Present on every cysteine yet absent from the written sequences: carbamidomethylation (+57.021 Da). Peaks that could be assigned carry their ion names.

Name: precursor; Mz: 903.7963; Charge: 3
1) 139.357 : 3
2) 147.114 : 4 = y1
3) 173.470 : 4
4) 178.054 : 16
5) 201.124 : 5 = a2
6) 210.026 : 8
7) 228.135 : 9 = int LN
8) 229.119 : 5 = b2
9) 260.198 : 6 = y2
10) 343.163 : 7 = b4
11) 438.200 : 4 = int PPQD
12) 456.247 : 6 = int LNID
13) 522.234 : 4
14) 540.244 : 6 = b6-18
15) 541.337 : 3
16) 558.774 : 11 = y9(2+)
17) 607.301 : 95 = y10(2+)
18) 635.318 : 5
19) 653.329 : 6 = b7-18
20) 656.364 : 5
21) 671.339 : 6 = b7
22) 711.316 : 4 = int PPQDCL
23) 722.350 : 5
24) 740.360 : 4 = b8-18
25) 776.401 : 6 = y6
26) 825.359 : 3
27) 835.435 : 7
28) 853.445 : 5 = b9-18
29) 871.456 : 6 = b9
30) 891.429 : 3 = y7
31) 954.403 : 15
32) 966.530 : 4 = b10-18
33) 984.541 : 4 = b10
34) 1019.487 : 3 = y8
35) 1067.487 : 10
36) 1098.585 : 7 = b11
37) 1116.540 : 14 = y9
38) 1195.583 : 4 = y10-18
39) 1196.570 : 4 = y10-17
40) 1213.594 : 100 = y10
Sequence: EVGGNTISILNIDAVPPQDCLNEIK
Posterior probability: 0.99
Elemental formula: C116H193N31O41S; Explained intensity: 80%; Backbone bonds with an ion: 13 of 24; Protein match: D-3-phosphoglycerate dehydrogenase (serA, Q1PZY1); Measured neutral mass: 2708.367 Da; Residues whose order the peaks leave open: E1-V2, N5-I7, S8-I9, I12-V15, C20-E23

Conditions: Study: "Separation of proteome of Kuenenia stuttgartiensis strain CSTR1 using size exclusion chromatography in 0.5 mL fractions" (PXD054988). Sample origin: Candidatus Kuenenia stuttgartensis. Conditions of this sample: run type: fraction series; strain: CSTR1; material: cell extract; extract: size exclusion fraction F17 (0.5 mL); fraction: F17. The peptides come from proteins digested with trypsin. Precursors were fragmented using HCD; instrument: Orbitrap Fusion.